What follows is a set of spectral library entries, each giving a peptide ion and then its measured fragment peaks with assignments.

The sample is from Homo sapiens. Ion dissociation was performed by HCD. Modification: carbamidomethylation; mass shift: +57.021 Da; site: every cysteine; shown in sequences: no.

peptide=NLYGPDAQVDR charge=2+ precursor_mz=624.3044
127.086; 0.02 <GP-CO internal>,
129.101; 0.02,
136.075; 0.32 <immonium Y>,
138.091; 0.01,
141.101; 0.03,
147.112; 0.03,
155.081; 0.01 <GP internal>,
155.117; 0.09,
175.118; 0.20 <y1>,
183.112; 0.14,
185.091; 0.01 <PD-CO internal>,
193.096; 0.01 <YG-CO internal>,
200.138; 1.00 <a2>,
211.106; 0.02 <b2-NH3>,
213.086; 0.03 <PD internal>,
215.138; 0.01,
221.091; 0.03 <YG internal>,
228.133; 0.30 <b2>,
230.148; 0.01,
248.159; 0.06,
249.158; 0.03 <LY-CO internal>,
259.142; 0.01,
264.096; 0.07,
270.107; 0.03 <GPD internal>,
273.118; 0.01 <y2-NH3>,
277.153; 0.01 <LY internal>,
284.122; 0.02 <PDA internal>,
286.154; 0.01,
287.137; 0.01,
290.144; 0.04 <y2>,
332.159; 0.07,
334.174; 0.01 <LYG internal>,
335.133; 0.01,
341.143; 0.02 <GPDA internal>,
343.232; 0.01,
346.174; 0.02,
361.242; 0.03,
372.185; 0.01 <y3-NH3>,
373.185; 0.04 <b3-H2O>,
374.168; 0.03 <b3-NH3>,
377.180; 0.03,
389.212; 0.06 <y3>,
391.195; 0.16 <b3>,
400.696; 0.18 <y7^2+>,
412.180; 0.03 <PDAQ internal>,
429.206; 0.04 <y8^2+>,
433.168; 0.01 <YGPD internal>,
469.201; 0.02,
478.227; 0.02,
500.243; 0.01 <y4-NH3>,
511.247; 0.01 <PDAQV internal>,
515.730; 0.02,
517.270; 0.07 <y4>,
568.270; 0.01,
572.272; 0.04,
581.327; 0.04,
588.307; 0.39 <y5>,
607.307; 0.01,
626.275; 0.01 <PDAQVD internal>,
686.307; 0.02 <y6-NH3>,
703.333; 0.11 <y6>,
783.360; 0.01 <y7-NH3>,
800.385; 0.30 <y7>,
839.395; 0.02 <y8-H2O>,
840.381; 0.04 <y8-NH3>,
857.406; 0.80 <y8>,
867.390; 0.01,
1003.444; 0.03 <y9-NH3>,
1020.469; 0.62 <y9>,
1030.453; 0.02,
1143.536; 0.06
Confidence: confident

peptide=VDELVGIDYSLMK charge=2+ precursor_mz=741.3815
101.071; 0.07,
102.055; 0.18 <immonium E>,
110.072; 0.12,
120.081; 0.44,
129.102; 0.21 <y1-H2O>,
130.065; 0.04,
130.086; 0.10 <y1-NH3>,
136.076; 0.39 <immonium Y>,
143.118; 0.08 <GI-CO internal>,
147.113; 0.21 <y1>,
157.134; 0.07,
158.093; 0.06,
159.076; 0.07,
159.092; 0.07,
169.097; 0.08,
171.076; 0.06,
171.113; 0.06 <GI internal>,
173.092; 0.05,
173.128; 0.08 <SL-CO internal>,
175.119; 0.16,
183.113; 0.04 <SL-H2O internal>,
185.129; 0.05,
185.165; 0.11 <LV-CO internal>,
186.087; 0.08,
187.108; 0.25 <a2>,
187.144; 0.07,
194.281; 0.06,
197.129; 0.10,
199.108; 0.04,
199.181; 0.13,
201.123; 0.16 <SL internal>,
211.144; 0.06,
213.087; 0.05,
213.160; 0.15 <LV internal>,
214.119; 0.05,
215.103; 0.61 <b2>,
215.139; 0.15 <EL-CO internal>,
217.082; 0.07 <DE-CO internal>,
219.149; 0.08,
225.124; 0.04 <EL-H2O internal>,
227.103; 0.05,
227.176; 0.07,
229.118; 0.08 <ID internal>,
233.165; 0.04,
243.134; 0.17 <EL internal>,
244.093; 0.04,
244.166; 0.06,
245.077; 0.24 <DE internal>,
247.144; 0.05,
270.108; 0.06,
278.153; 0.11 <y2>,
279.097; 0.10 <DY internal>,
288.203; 0.10,
298.140; 0.04,
314.171; 0.04,
316.151; 0.07 <a3>,
326.244; 0.11,
344.145; 0.76 <b3>,
353.157; 0.04,
358.161; 0.30 <DEL internal>,
360.224; 0.09,
378.166; 0.04,
391.238; 0.08 <y3>,
398.240; 0.05,
411.224; 0.06,
429.234; 0.08 <a4>,
436.759; 0.12,
443.214; 0.04,
452.225; 0.08,
457.230; 0.41 <b4>,
458.269; 0.04,
459.293; 0.04,
461.204; 0.05,
478.270; 0.13 <y4>,
565.309; 0.11,
621.328; 0.05,
641.333; 0.16 <y5>,
649.321; 0.06,
664.379; 0.18,
693.391; 0.07,
695.334; 0.04,
756.360; 0.16 <y6>,
762.354; 0.04,
763.446; 0.15,
822.438; 0.11,
869.443; 0.11 <y7>,
893.471; 0.06,
908.458; 0.04 <y8-H2O>,
912.489; 0.04,
926.465; 1.00 <y8>,
980.508; 0.11,
987.488; 0.05,
998.529; 0.08,
1007.520; 0.09 <y9-H2O>,
1025.533; 0.51 <y9>,
1041.535; 0.13,
1081.555; 0.10,
1138.623; 0.11 <y10>,
1180.614; 0.04,
1341.668; 0.06
Confidence: confident

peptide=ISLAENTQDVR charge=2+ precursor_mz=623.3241
101.071; 0.08 <immonium Q>,
102.055; 0.04 <immonium E>,
110.072; 0.14,
115.087; 0.03,
120.081; 0.09,
129.102; 0.14,
130.086; 0.08,
136.076; 0.40,
143.118; 0.08,
147.113; 0.13,
155.118; 0.03,
157.134; 0.14 <LA-CO internal>,
158.092; 0.03 <y1-NH3>,
159.077; 0.03,
159.113; 0.07,
169.134; 0.03,
171.113; 0.03,
173.092; 0.05 <AE-CO internal>,
173.129; 0.53 <a2>,
175.119; 0.29 <y1>,
183.113; 0.11 <b2-H2O>,
185.129; 0.16 <LA internal>,
187.108; 0.06,
192.862; 0.08,
192.872; 0.03,
197.129; 0.05,
199.181; 0.06,
201.087; 0.12 <AE internal>,
201.123; 0.57 <b2>,
203.103; 0.03,
212.103; 0.03,
214.155; 0.05,
215.140; 0.04,
216.098; 0.03 <NT internal>,
244.093; 0.05 <EN internal>,
254.150; 0.03 <SLA-H2O internal>,
260.197; 0.05,
265.118; 0.14,
270.145; 0.07,
272.160; 0.12 <SLA internal>,
274.187; 0.47 <y2>,
286.140; 0.06,
288.157; 0.05,
288.203; 0.03,
293.113; 0.11,
296.197; 0.35 <b3-H2O>,
314.171; 0.05 <LAE internal>,
314.207; 0.10 <b3>,
346.177; 0.05,
351.174; 0.03,
352.178; 0.04,
357.250; 0.04 <a4>,
359.243; 0.04,
361.183; 0.06,
364.187; 0.04,
369.213; 0.04,
383.193; 0.03,
385.243; 0.04 <b4>,
389.215; 0.10 <y3>,
401.203; 0.06 <SLAE internal>,
460.252; 0.06,
466.725; 0.03 <y8^2+>,
472.324; 0.05,
499.768; 0.10,
510.226; 0.05,
515.366; 0.07,
517.273; 0.09 <y4>,
524.236; 0.03,
601.303; 0.07,
601.367; 0.03,
614.311; 0.03,
618.321; 0.20 <y5>,
630.395; 0.03,
660.370; 0.04,
668.341; 0.04,
669.347; 0.06,
676.379; 0.03,
715.339; 0.07 <y6-NH3>,
715.411; 0.19,
732.364; 0.45 <y6>,
759.438; 0.06,
775.396; 0.06,
794.385; 0.04,
843.394; 0.07 <y7-H2O>,
844.375; 0.07 <y7-NH3>,
844.470; 0.04,
845.460; 0.03,
858.505; 0.11,
861.407; 0.75 <y7>,
914.454; 0.04,
915.414; 0.08 <y8-NH3>,
918.495; 0.03,
932.444; 1.00 <y8>,
946.485; 0.03,
1019.448; 0.03,
1045.528; 0.34 <y9>,
1114.523; 0.04,
1115.540; 0.04 <y10-NH3>,
1132.560; 0.42 <y10>,
1142.539; 0.03
Confidence: confident